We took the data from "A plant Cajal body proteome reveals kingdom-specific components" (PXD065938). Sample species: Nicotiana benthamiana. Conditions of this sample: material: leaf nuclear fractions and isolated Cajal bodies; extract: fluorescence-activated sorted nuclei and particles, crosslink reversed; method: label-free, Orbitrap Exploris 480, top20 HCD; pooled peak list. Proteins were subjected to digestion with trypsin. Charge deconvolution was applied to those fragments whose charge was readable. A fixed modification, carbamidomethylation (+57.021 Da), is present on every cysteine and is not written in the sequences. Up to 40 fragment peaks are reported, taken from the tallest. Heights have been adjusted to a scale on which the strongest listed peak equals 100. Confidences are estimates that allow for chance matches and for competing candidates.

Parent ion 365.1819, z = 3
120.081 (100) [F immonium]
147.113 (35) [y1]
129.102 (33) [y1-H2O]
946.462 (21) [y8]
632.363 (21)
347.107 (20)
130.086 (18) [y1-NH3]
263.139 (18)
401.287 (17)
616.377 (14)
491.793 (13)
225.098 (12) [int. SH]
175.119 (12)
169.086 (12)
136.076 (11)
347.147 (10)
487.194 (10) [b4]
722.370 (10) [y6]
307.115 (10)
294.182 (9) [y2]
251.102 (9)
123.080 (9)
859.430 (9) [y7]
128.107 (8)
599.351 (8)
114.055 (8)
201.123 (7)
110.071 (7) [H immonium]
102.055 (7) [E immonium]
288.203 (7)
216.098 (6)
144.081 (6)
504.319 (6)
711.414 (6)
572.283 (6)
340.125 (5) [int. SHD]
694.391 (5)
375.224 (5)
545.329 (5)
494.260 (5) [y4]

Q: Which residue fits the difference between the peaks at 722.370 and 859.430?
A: Peak-to-peak difference 137.060; matches histidine (H), residue mass 137.059.

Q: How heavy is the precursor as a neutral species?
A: Mass (neutral) 1092.524 Da, computed as (m/z − 1.00728) × 3.

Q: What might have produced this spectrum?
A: FSHDLEAFK - high, 99%

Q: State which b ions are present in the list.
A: b4.

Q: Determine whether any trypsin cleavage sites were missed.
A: It has none.